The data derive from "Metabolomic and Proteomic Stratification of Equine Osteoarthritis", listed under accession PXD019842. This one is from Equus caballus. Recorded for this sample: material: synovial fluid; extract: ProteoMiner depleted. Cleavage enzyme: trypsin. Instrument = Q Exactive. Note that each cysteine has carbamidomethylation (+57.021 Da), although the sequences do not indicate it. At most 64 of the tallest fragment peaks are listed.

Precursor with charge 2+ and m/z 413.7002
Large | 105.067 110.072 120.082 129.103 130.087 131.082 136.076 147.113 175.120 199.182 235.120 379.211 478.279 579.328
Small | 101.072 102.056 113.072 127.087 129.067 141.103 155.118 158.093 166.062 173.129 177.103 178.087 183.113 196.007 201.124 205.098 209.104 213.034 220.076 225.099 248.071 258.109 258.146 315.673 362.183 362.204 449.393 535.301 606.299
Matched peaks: y1 175.120 | y3 379.211 | y4 478.279 | y5 579.328 | b2 248.071 | y1-NH3 158.093 | y3-NH3 362.183 | a2 220.076 | internal TVG 258.146 | immonium F 120.082
Candidates:
* SCTVGFR	fairly confident, 95%
Modifications: only the fixed ones
Precursor error: +6.7 ppm
Matched intensity: 34%
Bond coverage: 4 of 6
Protein: Fibulin-1 (FBLN1, A0A3Q2GXX5)
Cleavage: one end was not made by the enzyme
Order not shown by the fragments: S1-C2, G5-F6